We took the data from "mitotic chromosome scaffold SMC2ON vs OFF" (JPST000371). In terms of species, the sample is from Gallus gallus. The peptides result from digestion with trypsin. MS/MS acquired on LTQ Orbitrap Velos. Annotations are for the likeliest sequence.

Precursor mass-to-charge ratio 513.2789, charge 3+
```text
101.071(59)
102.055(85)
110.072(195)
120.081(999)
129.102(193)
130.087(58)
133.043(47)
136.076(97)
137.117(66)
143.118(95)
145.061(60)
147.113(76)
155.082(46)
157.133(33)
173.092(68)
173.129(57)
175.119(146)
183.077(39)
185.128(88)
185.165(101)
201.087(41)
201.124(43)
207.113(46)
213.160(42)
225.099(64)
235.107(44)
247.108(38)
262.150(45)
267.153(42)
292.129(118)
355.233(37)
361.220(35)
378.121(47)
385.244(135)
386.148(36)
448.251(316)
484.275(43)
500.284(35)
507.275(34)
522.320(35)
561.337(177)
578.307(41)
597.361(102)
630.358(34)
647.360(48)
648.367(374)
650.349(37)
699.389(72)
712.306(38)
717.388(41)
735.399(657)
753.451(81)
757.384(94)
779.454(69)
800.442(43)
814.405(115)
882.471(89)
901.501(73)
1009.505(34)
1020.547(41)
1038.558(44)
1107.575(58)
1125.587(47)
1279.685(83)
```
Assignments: 102.055 a_1; 110.072 Imm-H; 173.092 a_2; 183.077 b_2-H2O; 185.128 y_1; 201.087 b_2; 385.244 y_3; 507.275 prec-H2O^3; 800.442 y_7; 901.501 y_8; 1020.547 y_9-H2O; 1038.558 y_9; 1107.575 y_10-H2O; 1125.587 y_10
Assignment: EALVSHTTNSISLR[Label:13C(6)15N(4)] - fairly high
Elemental formula: C58[13C]6H110N16[15N]4O23
Error: +0.9 ppm
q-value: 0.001
Taxon: Gallus gallus
Observed mass: 1536.815 Da